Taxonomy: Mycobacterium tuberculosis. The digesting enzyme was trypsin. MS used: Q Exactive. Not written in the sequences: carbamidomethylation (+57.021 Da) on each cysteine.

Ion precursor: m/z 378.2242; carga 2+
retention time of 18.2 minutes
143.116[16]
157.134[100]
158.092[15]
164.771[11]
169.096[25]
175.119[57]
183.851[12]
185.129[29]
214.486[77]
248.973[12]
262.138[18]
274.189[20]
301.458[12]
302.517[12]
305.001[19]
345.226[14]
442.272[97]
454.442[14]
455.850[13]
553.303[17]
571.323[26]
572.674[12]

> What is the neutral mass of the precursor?
From (m/z − 1.00728) × 2 we get 754.434 Da.

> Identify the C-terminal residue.
Arginine, i.e. R.

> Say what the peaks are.
157.134  a2
158.092  y1-NH3
169.096  internal-PA
175.119  y1
185.129  b2
274.189  y2
345.226  y3
442.272  y4
553.303  y5-H2O
571.323  y5

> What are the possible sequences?
ALEPAVR, 95%

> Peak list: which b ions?
b2.

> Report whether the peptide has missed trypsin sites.
None present.

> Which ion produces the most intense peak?
mz=157.134; ion=a2; description=the first 2 residues (AL), charge 1+, minus CO